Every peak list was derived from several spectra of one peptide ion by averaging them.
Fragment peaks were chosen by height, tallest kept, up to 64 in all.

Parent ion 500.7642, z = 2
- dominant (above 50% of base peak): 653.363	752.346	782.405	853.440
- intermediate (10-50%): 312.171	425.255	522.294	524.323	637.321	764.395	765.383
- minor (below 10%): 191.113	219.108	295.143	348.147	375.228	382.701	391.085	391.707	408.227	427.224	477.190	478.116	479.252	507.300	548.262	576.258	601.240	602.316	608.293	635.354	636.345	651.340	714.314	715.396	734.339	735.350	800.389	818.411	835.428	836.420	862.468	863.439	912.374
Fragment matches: 191.113 [a2] | 219.108 [b2] | 295.143 [y2-NH3] | 312.171 [y2] | 348.147 [b3] | 382.701 [y6-H2O 2+] | 391.707 [y6 2+] | 408.227 [y3-NH3] | 425.255 [y3] | 427.224 [y7 2+] | 477.190 [b4] | 479.252 [int EVLH] | 507.300 [y4-NH3] | 524.323 [y4] | 548.262 [a5] | 576.258 [b5] | 635.354 [y5-H2O] | 636.345 [y5-NH3] | 653.363 [y5] | 764.395 [y6-H2O] | 765.383 [y6-NH3] | 782.405 [y6] | 835.428 [y7-H2O] | 836.420 [y7-NH3] | 853.440 [y7]
Plausible peptides:
1. FAEEVLHR (0.99)
Modified residues: none
Molecular formula: C45H69N13O13
Monoisotopic mass: 999.5138 Da
Cleavages seen: 6 of 7
Order not shown by the fragments: H7-R8

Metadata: In terms of species, the sample is from Zea mays. Fragmentation = CID.